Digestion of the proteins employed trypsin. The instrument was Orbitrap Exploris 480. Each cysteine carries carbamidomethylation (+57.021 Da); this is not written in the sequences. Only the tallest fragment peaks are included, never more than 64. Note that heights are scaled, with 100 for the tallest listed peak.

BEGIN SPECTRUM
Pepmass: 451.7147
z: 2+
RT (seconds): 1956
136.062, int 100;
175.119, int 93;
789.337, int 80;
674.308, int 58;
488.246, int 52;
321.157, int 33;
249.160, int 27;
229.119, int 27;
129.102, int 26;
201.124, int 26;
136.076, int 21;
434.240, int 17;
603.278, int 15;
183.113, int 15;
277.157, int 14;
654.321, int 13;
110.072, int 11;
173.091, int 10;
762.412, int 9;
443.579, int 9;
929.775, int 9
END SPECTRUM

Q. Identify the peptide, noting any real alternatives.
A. LDADSPER (0.99)

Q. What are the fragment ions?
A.
m/z 175.12: y1
m/z 201.12: a2
m/z 229.12: b2
m/z 488.25: y4
m/z 603.28: y5
m/z 674.31: y6
m/z 789.34: y7

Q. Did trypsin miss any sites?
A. The peptide contains none.

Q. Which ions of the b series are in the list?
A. b2.